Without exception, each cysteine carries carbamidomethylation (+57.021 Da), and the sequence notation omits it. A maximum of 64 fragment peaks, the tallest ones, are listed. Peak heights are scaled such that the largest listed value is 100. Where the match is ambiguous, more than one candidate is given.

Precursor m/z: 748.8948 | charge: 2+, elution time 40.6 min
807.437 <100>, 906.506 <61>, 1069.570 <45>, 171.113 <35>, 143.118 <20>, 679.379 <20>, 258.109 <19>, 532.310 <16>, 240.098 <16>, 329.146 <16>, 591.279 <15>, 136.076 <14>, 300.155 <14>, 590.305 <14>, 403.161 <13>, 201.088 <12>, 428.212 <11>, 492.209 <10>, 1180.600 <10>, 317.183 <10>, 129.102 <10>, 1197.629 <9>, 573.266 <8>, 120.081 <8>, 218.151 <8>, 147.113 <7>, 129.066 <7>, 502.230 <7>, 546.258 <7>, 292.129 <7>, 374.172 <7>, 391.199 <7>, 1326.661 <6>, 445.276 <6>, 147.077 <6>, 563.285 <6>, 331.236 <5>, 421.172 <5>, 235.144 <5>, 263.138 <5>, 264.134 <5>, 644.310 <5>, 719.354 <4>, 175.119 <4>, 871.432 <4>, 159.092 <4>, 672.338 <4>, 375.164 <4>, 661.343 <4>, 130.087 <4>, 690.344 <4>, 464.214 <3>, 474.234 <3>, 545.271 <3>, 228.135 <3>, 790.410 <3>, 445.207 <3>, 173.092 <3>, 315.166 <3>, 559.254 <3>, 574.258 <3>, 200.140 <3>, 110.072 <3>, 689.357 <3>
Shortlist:
1. VAEQYVGAFSNLAK (99%)
PTMs: none
Precursor error: +5.3 ppm
Bonds covered: 11 of 13
Measured neutral mass: 1495.775 Da
Order taken from the database: V1-A2, G7-A8
Fragment assignments: 147.113 -> y1+, 218.151 -> y2+, 331.236 -> y3+, 445.276 -> y4+, 532.310 -> y5+, 679.379 -> y6+, 807.437 -> y8+, 906.506 -> y9+, 1069.570 -> y10+, 1197.629 -> y11+, 1326.661 -> y12+, 171.113 -> b2+, 300.155 -> b3+, 428.212 -> b4+, 591.279 -> b5+, 690.344 -> b6+, 129.102 -> y1-H2O+, 130.087 -> y1-NH3+, 200.140 -> y2-H2O+, 790.410 -> y8-NH3+, 1180.600 -> y11-NH3+, 573.266 -> b5-H2O+, 574.258 -> b5-NH3+, 672.338 -> b6-H2O+, 143.118 -> a2+, 563.285 -> a5+, 129.066 -> int GA, 173.092 -> int AE-CO, 201.088 -> int AE, 228.135 -> int NL, 235.144 -> int YV-CO, 240.098 -> int EQ-H2O, 258.109 -> int EQ, 263.138 -> int YV, 264.134 -> int QY-CO, 292.129 -> int QY, 315.166 -> int SNL, 329.146 -> int AEQ, 391.199 -> int QYV, 403.161 -> int EQY-H2O, 421.172 -> int EQY, 492.209 -> int AEQY, 120.081 -> imm F, 136.076 -> imm Y

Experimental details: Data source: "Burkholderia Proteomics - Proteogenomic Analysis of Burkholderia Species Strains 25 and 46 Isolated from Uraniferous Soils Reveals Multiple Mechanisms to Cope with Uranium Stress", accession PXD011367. organism=Burkholderia sp. H5.7(2011). The proteins were cleaved with trypsin. Measurements were performed with Q Exactive as the instrument.